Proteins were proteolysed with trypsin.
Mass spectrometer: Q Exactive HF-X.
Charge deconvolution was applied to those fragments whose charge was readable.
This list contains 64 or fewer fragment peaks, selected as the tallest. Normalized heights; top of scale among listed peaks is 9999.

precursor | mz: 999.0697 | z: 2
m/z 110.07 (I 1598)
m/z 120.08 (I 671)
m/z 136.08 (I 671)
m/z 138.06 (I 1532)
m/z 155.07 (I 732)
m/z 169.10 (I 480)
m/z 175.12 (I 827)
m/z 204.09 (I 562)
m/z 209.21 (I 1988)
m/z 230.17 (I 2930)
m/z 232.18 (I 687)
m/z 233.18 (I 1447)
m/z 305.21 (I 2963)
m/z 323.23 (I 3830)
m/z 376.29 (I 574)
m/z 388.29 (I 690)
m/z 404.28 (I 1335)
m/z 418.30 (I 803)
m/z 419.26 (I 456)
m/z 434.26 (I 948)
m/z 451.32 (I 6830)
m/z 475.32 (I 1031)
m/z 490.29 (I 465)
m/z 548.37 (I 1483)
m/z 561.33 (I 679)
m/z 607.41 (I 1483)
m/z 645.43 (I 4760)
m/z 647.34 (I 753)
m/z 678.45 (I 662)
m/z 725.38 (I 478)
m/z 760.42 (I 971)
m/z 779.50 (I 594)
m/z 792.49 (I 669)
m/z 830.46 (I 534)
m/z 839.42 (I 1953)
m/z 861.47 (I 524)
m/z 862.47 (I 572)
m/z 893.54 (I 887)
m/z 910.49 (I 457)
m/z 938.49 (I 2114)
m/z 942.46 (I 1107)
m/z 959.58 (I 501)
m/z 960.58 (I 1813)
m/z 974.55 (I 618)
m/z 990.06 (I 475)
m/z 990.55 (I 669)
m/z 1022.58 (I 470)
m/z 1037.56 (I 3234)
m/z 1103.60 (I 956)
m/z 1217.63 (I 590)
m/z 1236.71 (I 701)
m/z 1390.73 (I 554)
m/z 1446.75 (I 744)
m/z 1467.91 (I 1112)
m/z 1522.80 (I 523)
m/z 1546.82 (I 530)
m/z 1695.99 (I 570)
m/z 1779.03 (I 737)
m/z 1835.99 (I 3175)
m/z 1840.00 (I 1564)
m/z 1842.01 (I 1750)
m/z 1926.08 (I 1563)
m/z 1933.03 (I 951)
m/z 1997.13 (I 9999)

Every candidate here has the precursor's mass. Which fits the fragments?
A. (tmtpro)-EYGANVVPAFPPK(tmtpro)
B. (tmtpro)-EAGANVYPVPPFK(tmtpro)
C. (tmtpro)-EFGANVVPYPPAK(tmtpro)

Best fit: A
The matched b and y ions number 11 for A, 4 for B and 3 for C.

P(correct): 0.99
Assigned peaks:
120.08  immonium F
136.08  immonium Y
305.21  cleaved tag
434.26  b1
451.32  y1
548.37  y2
645.43  y3
725.38  b4
792.49  y4
839.42  b5
910.49  a6
938.49  b6
960.58  y6
990.06  p-H2O++
990.55  p-NH3++
1037.56  b7
1546.82  b12
1997.13  p